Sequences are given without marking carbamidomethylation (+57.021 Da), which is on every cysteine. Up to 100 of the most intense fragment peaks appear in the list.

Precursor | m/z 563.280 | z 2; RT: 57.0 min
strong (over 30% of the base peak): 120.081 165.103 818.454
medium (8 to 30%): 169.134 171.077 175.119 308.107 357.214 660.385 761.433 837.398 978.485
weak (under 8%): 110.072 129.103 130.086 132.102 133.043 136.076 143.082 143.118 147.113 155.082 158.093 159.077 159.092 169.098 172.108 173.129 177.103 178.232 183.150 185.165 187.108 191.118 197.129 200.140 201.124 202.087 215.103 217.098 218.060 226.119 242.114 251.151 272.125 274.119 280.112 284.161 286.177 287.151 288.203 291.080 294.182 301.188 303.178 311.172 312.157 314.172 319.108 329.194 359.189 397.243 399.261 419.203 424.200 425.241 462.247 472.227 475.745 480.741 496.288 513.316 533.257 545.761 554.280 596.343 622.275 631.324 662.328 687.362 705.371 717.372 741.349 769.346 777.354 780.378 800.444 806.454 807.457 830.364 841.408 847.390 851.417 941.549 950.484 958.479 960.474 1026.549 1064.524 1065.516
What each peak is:
132.102 y1 +L
357.214 y4 +PGA
513.316 y5 +R
660.385 y6 +F
761.433 y7 +T
818.454 y8 +G
978.485 y9 +C
308.107 b2 +FC
769.346 b6
496.288 y5-NH3
800.444 y8-H2O
960.474 y9-H2O
480.741 y9-H2O^2+
280.112 a2
741.349 a6
554.280 p-H2O^2+
155.082 int. PG
159.077 int. GT
218.060 int. CG
226.119 int. PGA
319.108 int. CGT
462.247 int. GTFR
120.081 immonium F
133.043 immonium C(cam)
First choice: FCGTFRPGAL [99%]
Share of listed intensity explained: 47%
Bonds covered: 7 of 9
Protein: Procollagen C-endopeptidase enhancer 2 (PCOLCE2, Q9UKZ9)
Residues: 106-115
Precursor neutral mass: 1124.545 Da
Order taken from the database: P7-A9

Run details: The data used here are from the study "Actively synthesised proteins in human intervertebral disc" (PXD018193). Organism(s): Homo sapiens. Sample details: material: nucleus pulposus; treatment: ex vivo explant culture with heavy arginine and lysine in hypoxia (1% oxygen); time: 7 days; medium: arginine- and lysine-free alpha-MEM with 10% dialysed FBS, Arg6 and Lys4. Proteolysis was carried out with trypsin. MS2 spectra: HCD, acquired on Orbitrap Fusion Lumos.